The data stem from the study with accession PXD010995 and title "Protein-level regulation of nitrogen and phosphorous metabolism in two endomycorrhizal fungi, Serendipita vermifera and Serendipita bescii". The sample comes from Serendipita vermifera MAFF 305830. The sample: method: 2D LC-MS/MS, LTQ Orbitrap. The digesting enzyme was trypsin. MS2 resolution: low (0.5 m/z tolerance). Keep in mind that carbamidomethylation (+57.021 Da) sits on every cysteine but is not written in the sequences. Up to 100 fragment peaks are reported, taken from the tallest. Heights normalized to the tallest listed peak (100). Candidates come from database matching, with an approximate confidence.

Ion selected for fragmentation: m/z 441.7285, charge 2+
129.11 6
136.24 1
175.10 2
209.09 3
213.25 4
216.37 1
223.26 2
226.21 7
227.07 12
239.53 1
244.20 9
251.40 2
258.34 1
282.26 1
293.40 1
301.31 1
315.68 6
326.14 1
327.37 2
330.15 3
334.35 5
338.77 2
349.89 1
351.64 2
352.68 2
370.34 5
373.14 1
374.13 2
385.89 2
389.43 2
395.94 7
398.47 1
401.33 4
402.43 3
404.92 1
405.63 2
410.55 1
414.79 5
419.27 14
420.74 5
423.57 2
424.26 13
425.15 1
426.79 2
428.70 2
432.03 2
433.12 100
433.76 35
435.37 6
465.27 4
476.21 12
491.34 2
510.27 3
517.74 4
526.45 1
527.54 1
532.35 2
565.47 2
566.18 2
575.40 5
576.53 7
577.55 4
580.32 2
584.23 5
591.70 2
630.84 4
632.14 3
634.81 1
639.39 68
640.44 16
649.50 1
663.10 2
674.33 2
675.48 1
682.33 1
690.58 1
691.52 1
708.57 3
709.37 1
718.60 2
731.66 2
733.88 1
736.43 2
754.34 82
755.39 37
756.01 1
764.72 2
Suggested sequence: KDYGPFR
Match probability: 95%
Modified residues: none
Chemical formula: C41H59N11O11
Bond coverage: 5 of 6
Precursor neutral mass: 881.442 Da
Order not fixed by the main ion series: P5-F6
Fragment matches:
mz,ion
175.10,y1
226.21,b2-18
227.07,b2-17
244.20,b2
401.33,y3-18
419.27,y3
433.12,parent-18(2+)
476.21,y4
639.39,y5
640.44,y5 M+1
754.34,y6
755.39,y6 M+1